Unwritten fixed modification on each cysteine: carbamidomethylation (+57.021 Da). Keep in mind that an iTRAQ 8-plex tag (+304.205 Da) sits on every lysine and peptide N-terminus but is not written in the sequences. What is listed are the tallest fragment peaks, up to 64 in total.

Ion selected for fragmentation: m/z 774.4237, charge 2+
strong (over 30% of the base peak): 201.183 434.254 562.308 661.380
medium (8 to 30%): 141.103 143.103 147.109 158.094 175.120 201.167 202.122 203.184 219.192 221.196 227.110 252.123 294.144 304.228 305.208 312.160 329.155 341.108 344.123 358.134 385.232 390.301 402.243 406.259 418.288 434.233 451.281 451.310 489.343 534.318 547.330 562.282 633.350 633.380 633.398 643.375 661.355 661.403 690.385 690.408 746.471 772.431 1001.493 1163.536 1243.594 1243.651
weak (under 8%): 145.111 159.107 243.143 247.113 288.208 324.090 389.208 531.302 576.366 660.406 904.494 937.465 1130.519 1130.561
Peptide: LENDQIENLR
ID confidence: 0.99
Could also be: none found
Modifications: only the fixed ones; Calculated monoisotopic mass: 1546.8258 Da; Mass error: +4.6 ppm; Matched intensity: 24%; Protein match: Methionine--tRNA ligase, cytoplasmic (Mars1, D3Z941); Residues the ladder does not order: Q5-E7
Annotated peaks:
158.094: y(1)-NH3
175.120: y(1)
288.208: y(2)
358.134: internal NDQ
390.301: a(1)
402.243: y(3)
418.288: b(1)
547.330: b(2)
633.380: a(3)
643.375: b(3)-H2O
661.380: b(3)
772.431: y(6)
1001.493: y(8)
1130.561: y(9)
1243.594: b(8)-NH3

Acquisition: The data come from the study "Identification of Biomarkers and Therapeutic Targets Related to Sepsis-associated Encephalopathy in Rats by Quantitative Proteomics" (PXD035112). The sample is from Rattus norvegicus. Sample conditions: strain: Sprague-Dawley; material: whole brain tissue; time: 24 h after surgery; mixed groups: cecal ligation and puncture sepsis and sham surgery. The enzyme used for digestion was trypsin. Spectra from TripleTOF 5600.